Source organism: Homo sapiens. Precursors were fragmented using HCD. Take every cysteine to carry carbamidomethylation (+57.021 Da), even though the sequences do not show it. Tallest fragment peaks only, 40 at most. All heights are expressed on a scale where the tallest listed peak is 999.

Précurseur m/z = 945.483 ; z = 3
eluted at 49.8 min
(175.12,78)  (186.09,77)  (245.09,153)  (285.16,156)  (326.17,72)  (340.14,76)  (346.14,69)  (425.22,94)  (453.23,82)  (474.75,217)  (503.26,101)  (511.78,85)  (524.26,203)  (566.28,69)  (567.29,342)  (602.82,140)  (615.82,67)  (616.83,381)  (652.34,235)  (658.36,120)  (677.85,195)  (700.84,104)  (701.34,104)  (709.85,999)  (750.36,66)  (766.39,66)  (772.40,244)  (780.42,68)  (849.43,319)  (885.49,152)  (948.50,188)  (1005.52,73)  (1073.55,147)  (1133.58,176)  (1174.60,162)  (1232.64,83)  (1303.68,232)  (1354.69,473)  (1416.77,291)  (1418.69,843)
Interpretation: MAHIAPEVVGQVAIPM(ox)TGMINGNQAIR
Estimated probability: 99%
Molecular formula: C121H204N36O36S3; Calculated monoisotopic mass: 2833.4401 Da; Bond coverage: 17 of 26; Protein: Bcl-2-like protein 15 (BCL2L15, Q5TBC7); Location: 123-149; Species: Homo sapiens; Neutral mass: 2833.427 Da
What each peak is: 709.85: y13 2+, 1418.69: y13, 1354.69: y13-CH4SO, 616.83: b12 2+, 567.29: b11 2+, 849.43: b8, 1416.77: b14, 772.40: y7, 652.34: b13 2+, 1303.68: b13, 474.75: b9 2+, 524.26: b5, 677.85: y13-CH4SO 2+, 948.50: b9, 1133.58: b11, 1174.60: y11, 285.16: internal-VGQ, 245.09: internal-PM(ox), 885.49: y8, 1073.55: y10, 658.36: y6, 701.34: y13-NH3 2+, 700.84: y13-H2O 2+, 503.26: b10 2+, 425.22: b8 2+, 1232.64: b12, 453.23: b4, 175.12: y1, 186.09: internal-GQ, 340.14: b3, 1005.52: b10, 326.17: internal-PEV, 346.14: internal-PM(ox)T, 766.39: y14 2+, 750.36: b7